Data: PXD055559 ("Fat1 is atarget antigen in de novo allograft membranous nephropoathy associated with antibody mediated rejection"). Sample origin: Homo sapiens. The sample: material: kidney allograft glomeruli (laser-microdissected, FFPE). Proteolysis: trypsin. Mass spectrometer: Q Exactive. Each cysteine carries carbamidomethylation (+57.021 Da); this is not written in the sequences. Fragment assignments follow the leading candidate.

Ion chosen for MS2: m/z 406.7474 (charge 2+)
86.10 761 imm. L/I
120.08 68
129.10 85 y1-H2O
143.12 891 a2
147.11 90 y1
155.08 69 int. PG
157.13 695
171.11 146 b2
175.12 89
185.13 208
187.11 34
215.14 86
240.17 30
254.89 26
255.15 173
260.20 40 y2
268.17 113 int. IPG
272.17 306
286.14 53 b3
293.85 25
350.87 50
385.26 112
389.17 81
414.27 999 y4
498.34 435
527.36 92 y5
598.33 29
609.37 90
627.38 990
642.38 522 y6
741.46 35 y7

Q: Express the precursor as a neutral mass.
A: Using (m/z − 1.00728) × 2, the mass is 811.480 Da.

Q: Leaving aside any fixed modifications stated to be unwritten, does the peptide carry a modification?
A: None.

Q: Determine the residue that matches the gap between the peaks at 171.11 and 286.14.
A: The interval measures 115.03 and matches aspartate (D), residue mass 115.03.

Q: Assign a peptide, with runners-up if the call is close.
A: AVDIPGLK
P(correct): 99%

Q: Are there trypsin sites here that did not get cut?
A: There are none.

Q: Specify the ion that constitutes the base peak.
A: That peak, m/z 414.27, is y4: the last 4 residues (PGLK), charge 1+.

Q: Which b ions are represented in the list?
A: b2 and b3.